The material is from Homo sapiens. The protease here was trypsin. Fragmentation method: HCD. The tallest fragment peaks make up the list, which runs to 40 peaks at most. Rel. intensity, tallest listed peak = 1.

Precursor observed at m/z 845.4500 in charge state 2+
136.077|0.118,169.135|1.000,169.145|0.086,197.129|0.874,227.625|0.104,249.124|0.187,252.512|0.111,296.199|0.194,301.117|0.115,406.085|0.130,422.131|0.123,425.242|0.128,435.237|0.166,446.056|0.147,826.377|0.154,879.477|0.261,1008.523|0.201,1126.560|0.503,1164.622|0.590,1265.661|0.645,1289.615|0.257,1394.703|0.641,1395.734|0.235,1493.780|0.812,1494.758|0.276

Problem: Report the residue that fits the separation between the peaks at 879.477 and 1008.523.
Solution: The spacing comes out at 129.046. That corresponds to glutamate (E), residue mass 129.043.

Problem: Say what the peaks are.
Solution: 169.135 is a2, 197.129 is b2, 1493.780 is y13, 1265.661 is y11, 1394.703 is y12, 1164.622 is y10, 879.477 is y7, 1008.523 is y8, 296.199 is b3, 435.237 is y3, 425.242 is b4, 136.077 is imm. Y

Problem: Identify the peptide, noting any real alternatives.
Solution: {"PVVETGVELMSLPYR": "99%"}